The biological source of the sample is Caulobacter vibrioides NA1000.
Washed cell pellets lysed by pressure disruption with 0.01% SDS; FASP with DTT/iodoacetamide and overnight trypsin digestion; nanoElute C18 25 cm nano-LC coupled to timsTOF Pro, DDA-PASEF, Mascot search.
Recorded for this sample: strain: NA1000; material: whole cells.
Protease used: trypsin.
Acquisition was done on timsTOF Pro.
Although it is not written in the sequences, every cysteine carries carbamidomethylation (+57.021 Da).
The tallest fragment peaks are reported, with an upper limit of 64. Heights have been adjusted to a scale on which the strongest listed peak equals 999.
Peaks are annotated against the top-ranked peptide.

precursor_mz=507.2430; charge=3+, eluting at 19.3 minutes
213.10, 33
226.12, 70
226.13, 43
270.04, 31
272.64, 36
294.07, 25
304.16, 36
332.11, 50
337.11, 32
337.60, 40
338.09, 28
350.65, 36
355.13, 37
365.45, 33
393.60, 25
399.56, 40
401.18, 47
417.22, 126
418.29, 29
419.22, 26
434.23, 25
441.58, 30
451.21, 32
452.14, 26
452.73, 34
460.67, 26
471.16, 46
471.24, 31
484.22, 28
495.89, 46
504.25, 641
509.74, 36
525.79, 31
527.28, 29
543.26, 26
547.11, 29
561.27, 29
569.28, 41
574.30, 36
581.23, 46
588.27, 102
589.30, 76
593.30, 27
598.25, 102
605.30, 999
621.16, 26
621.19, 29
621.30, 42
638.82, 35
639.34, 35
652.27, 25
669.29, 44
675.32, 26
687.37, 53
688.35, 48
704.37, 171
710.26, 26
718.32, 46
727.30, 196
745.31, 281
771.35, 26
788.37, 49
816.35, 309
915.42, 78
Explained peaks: y3+ +QNR 417.22, y4+ +S 504.25, y5+ +T 605.30, y6+ +V 704.37, y9++ +KFA 525.79, b3+ +[Glu->pyro-Glu]-EDQ 355.13, b5+ +DK 598.25, b6+ +F 745.31, b7+ +A 816.35, b8+ +V 915.42, y5-NH3+ 588.27, y8-H2O++ 452.73, y10-H2O++ 574.30, y11-NH3++ 638.82, b3-H2O+ 337.11, b3-NH3+ 338.09, b4-H2O+ 452.14, b6-H2O+ 727.30
Best hit: [Glu->pyro-Glu]-EDQDKFAVTSQNR
Confidence: 65%